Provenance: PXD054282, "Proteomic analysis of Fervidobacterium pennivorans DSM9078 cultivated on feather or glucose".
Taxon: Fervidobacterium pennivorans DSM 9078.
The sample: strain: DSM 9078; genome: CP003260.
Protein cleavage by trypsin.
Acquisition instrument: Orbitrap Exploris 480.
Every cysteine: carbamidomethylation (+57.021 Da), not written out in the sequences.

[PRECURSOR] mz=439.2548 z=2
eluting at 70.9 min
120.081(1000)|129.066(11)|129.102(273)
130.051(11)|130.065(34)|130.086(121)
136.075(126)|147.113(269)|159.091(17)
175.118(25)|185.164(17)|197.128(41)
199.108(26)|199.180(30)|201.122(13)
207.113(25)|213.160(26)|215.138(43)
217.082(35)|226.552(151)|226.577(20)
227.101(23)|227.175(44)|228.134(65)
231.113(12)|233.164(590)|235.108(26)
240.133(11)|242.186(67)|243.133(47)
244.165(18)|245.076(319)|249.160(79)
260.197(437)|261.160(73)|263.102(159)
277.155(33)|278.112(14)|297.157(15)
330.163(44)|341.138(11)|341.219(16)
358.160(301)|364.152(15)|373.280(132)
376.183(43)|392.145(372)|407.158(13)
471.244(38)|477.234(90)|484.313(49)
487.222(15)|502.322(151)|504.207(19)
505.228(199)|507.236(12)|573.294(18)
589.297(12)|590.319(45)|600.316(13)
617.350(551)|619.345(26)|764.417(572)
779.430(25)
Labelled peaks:
120.081: immonium F
129.102: y1-H2O
130.086: y1-NH3
147.113: y1
199.180: int(IL-CO)
215.138: int(EI-CO)
217.082: int(DE-CO)
227.175: int(IL)
233.164: a2
235.108: int(FD-CO)
242.186: y2-H2O
243.133: int(EI)
245.076: int(DE)
260.197: y2
261.160: b2
263.102: int(FD)
358.160: int(DEI)
373.280: y3
376.183: b3
392.145: int(FDE)
471.244: int(DEIL)
477.234: a4
484.313: y4-H2O
487.222: b4-H2O
502.322: y4
505.228: b4
617.350: y5
764.417: y6
Candidate sequences:
#1 LFDEILK (tentative, 40%)
#2 IFDEIIK (tentative, 40%)
#3 LFDELLK (speculative, 15%)
Leucine and isoleucine cannot be told apart here.